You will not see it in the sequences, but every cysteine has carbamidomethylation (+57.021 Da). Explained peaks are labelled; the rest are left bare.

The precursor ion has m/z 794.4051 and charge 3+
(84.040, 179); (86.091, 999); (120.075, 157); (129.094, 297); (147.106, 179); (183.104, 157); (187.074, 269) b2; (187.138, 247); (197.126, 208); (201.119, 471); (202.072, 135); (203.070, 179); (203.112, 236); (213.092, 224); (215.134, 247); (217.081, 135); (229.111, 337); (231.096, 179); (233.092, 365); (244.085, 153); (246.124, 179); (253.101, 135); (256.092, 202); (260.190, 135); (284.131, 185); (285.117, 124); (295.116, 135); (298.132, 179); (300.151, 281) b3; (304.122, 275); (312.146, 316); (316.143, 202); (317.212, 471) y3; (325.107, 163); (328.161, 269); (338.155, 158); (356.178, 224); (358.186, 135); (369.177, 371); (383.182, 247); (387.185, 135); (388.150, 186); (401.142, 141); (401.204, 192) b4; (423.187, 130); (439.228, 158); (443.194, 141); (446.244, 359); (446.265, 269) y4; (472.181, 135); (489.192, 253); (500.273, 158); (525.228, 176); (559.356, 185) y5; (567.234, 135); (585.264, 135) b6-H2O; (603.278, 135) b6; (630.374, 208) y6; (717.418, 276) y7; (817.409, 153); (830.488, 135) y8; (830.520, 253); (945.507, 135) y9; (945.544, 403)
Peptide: ADLTMAM[Oxidation]VNSGETVDLSAIEGIK
Confidence: highly likely, 85%
Other candidates: none in contention
Formula: C99H169N25O38S2
Calculated mass: 2380.1502 Da
Precursor error: +18.2 ppm
Backbone bonds with an ion: 11 of 22
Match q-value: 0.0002

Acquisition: Source organism: Bacillus subtilis. Sample conditions: extract: phosphopeptide enrichment. Digestion protease: trypsin. Data were collected on TripleTOF 5600.